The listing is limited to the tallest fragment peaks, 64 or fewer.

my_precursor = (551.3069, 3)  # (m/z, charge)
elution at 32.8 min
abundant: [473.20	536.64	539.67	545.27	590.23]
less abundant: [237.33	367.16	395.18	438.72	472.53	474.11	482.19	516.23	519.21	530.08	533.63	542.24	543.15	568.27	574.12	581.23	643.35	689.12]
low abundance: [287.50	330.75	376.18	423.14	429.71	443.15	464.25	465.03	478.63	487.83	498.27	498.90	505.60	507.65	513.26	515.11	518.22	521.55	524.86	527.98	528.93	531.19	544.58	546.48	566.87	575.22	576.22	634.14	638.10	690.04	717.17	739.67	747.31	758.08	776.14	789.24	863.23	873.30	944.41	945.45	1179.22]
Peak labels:
330.75 b4++
367.16 b1+
376.18 y1+
395.18 b5++
429.71 b6-H2O++
438.72 b6++
464.25 b2+
473.20 y2+
474.11 y2+ isotope
482.19 b7++
539.67 b8++
545.27 p-H2O+++
574.12 y3+
575.22 y3+ isotope
581.23 b9-H2O++
590.23 b9++
643.35 y10++
689.12 y4+
690.04 y4+ isotope
Proposed sequence: [+229.1629]-HPPVESSDTPK[+229.1629], probability 99%
Formula: C67[13C]8H120N16[15N]2O23
Theoretical neutral mass: 1650.8983 Da
Bond coverage: 9 of 10
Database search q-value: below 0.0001
From protein: DNA (cytosine-5)-methyltransferase 3A (Dnmt3a, O88508)
Position in protein: 54-64
Precursor neutral mass: 1650.899 Da
Residues the ladder does not order: P3-V4

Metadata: The analysed material came from Mus musculus. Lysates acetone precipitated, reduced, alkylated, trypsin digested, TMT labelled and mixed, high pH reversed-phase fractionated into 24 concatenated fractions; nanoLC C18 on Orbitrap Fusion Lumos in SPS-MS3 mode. The peptides result from digestion with trypsin. Fragmented by CID. Fragment tolerance: 0.5 m/z.